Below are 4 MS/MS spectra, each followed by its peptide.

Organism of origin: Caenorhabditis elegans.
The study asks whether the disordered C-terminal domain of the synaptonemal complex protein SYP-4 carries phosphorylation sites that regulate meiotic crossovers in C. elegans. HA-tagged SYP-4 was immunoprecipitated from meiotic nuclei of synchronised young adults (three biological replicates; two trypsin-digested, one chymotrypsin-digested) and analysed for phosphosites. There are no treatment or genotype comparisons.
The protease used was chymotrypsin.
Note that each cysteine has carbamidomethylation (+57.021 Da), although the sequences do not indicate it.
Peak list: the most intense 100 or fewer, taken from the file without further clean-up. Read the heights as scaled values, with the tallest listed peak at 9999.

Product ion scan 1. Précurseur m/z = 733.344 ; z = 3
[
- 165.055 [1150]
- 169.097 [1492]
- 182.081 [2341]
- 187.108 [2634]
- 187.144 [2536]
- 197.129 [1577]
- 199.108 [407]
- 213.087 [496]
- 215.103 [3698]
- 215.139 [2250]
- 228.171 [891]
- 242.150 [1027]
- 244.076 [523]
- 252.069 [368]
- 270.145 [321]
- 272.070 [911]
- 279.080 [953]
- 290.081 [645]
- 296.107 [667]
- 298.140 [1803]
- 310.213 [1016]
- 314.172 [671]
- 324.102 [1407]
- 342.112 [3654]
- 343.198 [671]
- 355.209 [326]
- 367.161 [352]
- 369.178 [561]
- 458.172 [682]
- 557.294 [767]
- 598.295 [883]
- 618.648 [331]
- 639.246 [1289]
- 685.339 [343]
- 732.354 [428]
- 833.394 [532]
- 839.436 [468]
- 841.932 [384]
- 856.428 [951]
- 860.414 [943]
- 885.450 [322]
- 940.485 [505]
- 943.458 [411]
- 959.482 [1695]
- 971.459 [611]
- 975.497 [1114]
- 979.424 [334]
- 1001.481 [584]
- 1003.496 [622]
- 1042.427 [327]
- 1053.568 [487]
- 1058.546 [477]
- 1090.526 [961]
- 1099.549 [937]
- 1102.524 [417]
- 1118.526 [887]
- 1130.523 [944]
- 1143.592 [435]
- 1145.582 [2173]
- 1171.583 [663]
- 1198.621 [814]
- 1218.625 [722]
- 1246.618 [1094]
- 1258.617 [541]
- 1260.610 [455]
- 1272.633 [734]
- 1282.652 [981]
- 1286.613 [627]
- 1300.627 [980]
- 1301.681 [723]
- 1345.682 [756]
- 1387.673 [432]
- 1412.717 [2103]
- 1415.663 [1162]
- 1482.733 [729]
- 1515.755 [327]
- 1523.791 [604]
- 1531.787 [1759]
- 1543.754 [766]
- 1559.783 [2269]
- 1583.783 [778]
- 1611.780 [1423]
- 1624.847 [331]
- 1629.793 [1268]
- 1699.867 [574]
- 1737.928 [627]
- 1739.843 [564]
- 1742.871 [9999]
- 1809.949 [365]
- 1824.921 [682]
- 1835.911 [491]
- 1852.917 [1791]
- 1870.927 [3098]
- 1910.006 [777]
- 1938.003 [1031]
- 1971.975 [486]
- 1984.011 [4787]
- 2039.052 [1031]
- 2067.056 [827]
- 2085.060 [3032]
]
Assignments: 182.081 y1, 342.112 y2, 639.246 y5, 215.103 b2, 314.172 b3, 557.294 b5, 1412.717 b13, 1559.783 b14, 324.102 y2-H2O, 270.145 b5-H2O++, 187.108 a2, 1531.787 a14
Candidates:
- DVVKDGLGENRTQFPAECY, strong

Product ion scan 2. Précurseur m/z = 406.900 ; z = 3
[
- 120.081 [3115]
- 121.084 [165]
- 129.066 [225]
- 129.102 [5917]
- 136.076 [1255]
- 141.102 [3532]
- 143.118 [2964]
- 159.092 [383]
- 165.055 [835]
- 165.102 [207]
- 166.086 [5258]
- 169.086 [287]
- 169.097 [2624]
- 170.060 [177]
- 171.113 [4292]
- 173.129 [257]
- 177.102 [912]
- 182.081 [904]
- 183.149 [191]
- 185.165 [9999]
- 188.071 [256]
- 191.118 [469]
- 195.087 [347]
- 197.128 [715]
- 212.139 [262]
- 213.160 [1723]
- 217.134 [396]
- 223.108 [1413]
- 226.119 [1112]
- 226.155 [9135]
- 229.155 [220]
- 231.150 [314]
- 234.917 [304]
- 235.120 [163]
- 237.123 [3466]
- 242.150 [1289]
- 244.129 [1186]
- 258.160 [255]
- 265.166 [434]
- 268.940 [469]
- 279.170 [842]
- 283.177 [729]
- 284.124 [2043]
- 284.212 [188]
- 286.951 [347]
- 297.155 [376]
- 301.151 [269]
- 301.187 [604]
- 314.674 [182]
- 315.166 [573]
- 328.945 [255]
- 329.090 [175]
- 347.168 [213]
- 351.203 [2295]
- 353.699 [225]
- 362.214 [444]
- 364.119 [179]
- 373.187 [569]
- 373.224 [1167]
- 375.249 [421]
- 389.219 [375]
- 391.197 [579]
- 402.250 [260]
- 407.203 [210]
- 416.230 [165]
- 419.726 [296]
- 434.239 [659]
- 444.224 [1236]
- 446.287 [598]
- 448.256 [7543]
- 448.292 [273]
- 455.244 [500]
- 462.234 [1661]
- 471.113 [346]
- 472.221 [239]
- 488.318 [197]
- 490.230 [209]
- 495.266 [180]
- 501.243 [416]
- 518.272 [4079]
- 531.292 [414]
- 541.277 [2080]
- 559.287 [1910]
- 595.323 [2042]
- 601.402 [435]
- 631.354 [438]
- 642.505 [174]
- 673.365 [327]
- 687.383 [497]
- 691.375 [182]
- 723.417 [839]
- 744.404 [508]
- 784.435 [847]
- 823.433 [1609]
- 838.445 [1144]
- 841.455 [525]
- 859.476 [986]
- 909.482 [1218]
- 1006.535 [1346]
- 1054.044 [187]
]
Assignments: 166.086 y1, 223.108 y2, 351.203 y3, 448.256 y4, 595.323 y5, 723.417 y6, 362.214 y6++, 838.445 y7, 419.726 y7++, 909.482 y8, 455.244 y8++, 1006.535 y9, 213.160 b2, 353.699 y6-NH3++, 185.165 a2, 283.177 internal PKG, 284.124 internal PAD, 315.166 internal ADK, 373.224 internal KFP, 391.197 internal DKF, 462.234 internal ADKF, 559.287 internal PADKF, 120.081 immonium F, 121.084 immonium F iso1
Candidates:
- VLPADKFPKGF, very strong

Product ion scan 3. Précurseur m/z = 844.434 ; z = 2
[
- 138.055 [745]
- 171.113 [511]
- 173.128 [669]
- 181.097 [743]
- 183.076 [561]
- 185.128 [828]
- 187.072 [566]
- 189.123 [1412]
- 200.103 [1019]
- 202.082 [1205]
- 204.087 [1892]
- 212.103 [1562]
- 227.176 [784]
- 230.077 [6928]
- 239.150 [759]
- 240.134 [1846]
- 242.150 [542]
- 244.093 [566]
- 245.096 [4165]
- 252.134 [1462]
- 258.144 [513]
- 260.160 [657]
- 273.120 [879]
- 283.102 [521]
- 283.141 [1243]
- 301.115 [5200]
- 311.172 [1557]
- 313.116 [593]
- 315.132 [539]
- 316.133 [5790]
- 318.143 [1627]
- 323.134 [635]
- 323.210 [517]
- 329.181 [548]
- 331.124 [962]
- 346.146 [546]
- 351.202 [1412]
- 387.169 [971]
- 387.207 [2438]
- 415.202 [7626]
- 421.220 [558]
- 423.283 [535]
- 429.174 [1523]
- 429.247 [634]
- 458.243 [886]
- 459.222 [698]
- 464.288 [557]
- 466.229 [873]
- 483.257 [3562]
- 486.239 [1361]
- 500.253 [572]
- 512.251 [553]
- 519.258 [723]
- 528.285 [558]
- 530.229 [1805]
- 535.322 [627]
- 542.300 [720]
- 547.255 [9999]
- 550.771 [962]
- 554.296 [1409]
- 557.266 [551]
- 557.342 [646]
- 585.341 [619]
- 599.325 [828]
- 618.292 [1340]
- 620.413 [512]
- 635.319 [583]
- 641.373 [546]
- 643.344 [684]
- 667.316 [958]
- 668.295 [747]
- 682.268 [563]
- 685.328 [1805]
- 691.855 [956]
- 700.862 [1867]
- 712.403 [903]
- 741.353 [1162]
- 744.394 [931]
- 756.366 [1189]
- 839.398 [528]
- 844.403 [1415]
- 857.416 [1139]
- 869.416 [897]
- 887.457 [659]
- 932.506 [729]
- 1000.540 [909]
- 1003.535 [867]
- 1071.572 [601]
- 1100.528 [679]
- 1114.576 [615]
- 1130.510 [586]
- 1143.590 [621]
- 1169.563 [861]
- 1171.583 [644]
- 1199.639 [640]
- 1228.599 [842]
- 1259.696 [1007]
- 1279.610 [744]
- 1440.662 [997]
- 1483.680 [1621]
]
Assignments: 189.123 y2, 260.160 y3, 932.506 y10, 1003.535 y11, 1259.696 y13, 230.077 b2, 301.115 b3, 429.174 b4, 557.266 b5, 685.328 b6, 756.366 b7, 857.416 b8, 1100.528 b10, 550.771 b10++, 1171.583 b11, 1228.599 b12, 171.113 y2-H2O, 242.150 y3-H2O, 458.243 y10-NH3++, 1114.576 y12-NH3, 283.102 b3-H2O, 667.316 b6-H2O, 668.295 b6-NH3, 839.398 b8-H2O, 202.082 a2, 273.120 a3, 240.134 internal GSI-H2O, 244.093 internal DAG, 258.144 internal GSI, 315.132 internal DAQ, 329.181 internal AGSI, 331.124 internal DAGS, 429.247 internal KQAT
Candidates:
- NDAQKQATKDAGSIAGL, very strong

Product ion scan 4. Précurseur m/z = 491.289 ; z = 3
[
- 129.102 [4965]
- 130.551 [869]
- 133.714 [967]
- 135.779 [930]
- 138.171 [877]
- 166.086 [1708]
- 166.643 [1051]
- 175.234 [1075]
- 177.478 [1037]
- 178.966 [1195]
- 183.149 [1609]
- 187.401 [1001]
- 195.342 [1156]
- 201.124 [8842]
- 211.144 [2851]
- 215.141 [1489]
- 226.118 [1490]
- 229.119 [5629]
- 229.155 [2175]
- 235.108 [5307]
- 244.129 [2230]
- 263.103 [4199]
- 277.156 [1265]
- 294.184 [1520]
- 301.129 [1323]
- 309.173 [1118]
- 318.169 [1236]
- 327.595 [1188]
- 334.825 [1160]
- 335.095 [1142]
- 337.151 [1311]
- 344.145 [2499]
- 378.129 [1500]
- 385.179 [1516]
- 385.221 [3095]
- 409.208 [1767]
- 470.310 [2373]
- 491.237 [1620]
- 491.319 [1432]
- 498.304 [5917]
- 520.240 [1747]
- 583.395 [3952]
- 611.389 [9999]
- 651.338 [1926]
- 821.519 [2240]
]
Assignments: 166.086 y1, 294.184 y2, 409.208 y3, 651.338 y5, 385.221 b3, 498.304 b4, 611.389 b5, 821.519 b7, 277.156 y2-NH3, 520.240 y4-H2O, 470.310 a4, 583.395 a5
Candidates:
- IRDLLPLIEDKF, very strong